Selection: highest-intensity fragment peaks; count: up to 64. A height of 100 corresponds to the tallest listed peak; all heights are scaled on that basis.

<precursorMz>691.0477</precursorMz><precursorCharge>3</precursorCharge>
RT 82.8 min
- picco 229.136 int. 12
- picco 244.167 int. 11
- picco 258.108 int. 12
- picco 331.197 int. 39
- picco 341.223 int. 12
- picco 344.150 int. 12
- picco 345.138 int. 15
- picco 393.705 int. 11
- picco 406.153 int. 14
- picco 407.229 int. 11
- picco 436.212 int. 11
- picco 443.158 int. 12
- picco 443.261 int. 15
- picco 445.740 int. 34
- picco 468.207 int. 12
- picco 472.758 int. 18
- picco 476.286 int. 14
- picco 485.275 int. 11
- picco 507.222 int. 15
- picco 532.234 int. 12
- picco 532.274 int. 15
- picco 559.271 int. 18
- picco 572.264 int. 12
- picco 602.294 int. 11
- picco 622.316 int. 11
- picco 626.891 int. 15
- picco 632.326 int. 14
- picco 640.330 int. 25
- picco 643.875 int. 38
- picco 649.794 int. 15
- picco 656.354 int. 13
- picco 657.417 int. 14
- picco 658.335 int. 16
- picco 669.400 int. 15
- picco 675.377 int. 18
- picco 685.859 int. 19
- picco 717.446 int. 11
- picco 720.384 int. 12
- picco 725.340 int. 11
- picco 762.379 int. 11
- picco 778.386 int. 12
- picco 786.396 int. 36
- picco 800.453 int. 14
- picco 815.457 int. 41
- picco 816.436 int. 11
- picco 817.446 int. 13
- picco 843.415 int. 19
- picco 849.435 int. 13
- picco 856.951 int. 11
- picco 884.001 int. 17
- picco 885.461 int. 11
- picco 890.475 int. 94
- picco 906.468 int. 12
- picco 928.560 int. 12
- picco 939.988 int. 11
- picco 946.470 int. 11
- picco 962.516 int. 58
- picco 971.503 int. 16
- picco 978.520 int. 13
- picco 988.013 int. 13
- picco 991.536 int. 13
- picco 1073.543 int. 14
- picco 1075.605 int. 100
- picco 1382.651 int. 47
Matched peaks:
y2 +PK	244.167
y3 +S	331.197
y7	815.457
y8 +F	962.516
y9 +L	1075.605
b3 +NII	341.223
b6 +TSE	658.335
b7 +Q	786.396
y8-H2O++	472.758
y15-H2O++	856.951
b6-H2O	640.330
b9-H2O	978.520
int. SEQ	345.138
Putative IDs:
- NIITSEQPILFEELLSPK: fairly high
Calculated mass: 2070.1249 Da
Precursor error: -1.7 ppm
Explained intensity: 32%
Bonds covered: 8 of 17
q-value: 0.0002
Protein: Transcriptional regulator, AraC family (Fjoh_3739, A5FDG2)
Measured neutral mass: 2070.121 Da

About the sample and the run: The specimen is from Flavobacterium johnsoniae. The study asks what the TamA-like lipoprotein TamL does in the Bacteroidota Flavobacterium johnsoniae, using an IPTG-controlled TamL depletion strain. Cells were grown with IPTG (TamL expressed) or without it (TamL depleted), and outer membrane fractions and outer membrane vesicles were compared by label-free proteomics, with lipidomics and pull-downs as further analyses. Recorded for this sample: medium: CYE medium. Digestion of the proteins employed trypsin. Spectra from timsTOF Pro.